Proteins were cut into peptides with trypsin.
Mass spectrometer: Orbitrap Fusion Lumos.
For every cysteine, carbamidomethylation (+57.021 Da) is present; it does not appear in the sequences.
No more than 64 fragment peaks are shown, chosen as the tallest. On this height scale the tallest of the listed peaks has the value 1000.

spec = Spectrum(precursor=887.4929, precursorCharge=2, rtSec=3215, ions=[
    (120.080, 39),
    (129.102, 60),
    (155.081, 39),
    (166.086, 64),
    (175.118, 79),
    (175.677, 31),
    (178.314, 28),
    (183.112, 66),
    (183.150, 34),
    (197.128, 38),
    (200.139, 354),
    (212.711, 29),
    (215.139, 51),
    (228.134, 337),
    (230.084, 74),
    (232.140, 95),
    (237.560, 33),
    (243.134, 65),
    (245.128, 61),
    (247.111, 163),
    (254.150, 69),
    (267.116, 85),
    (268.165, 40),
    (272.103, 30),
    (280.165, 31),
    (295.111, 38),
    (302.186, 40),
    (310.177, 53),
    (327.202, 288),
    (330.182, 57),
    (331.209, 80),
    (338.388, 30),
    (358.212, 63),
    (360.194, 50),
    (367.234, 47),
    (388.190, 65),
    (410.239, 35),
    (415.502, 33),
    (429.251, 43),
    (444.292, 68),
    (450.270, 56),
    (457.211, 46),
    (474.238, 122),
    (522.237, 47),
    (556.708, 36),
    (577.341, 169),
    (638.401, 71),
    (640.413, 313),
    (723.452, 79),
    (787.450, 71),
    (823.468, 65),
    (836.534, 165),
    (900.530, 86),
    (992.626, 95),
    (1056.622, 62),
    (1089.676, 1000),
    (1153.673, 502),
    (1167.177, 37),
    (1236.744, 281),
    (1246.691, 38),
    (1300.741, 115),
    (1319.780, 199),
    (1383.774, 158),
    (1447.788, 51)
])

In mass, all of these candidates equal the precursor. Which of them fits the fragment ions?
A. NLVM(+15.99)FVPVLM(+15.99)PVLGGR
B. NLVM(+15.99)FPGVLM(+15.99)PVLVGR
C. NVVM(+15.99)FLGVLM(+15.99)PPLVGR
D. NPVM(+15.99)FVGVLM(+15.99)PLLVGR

Answer: B
Matches among the b and y ions: 9 for A, 15 for B, 5 for C and 4 for D.

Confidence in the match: very strong
Explained peaks: 120.08 [F immonium]; 155.08 [PG internal]; 175.12 [y1]; 197.13 [PV internal]; 200.14 [a2]; 228.13 [b2]; 232.14 [y2]; 245.13 [FP internal]; 247.11 [VM(+15.99) internal]; 254.15 [PGV internal]; 267.12 [M(+15.99)F-CO internal]; 295.11 [M(+15.99)F internal]; 310.18 [b3-NH3]; 327.20 [b3]; 331.21 [y3]; 360.19 [LVM(+15.99) internal]; 367.23 [PGVL internal]; 410.24 [b4-CH4SO]; 444.29 [y4]; 457.21 [b4-NH3]; 474.24 [b4]; 577.34 [y11 2+]; 640.41 [y6]; 723.45 [y7-CH4SO]; 787.45 [y7]; 836.53 [y8-CH4SO]; 900.53 [y8]; 992.63 [y10-CH4SO]; 1056.62 [y10]; 1089.68 [y11-CH4SO]; 1153.67 [y11]; 1236.74 [y12-CH4SO]; 1300.74 [y12]; 1383.77 [y13-CH4SO]; 1447.79 [y13]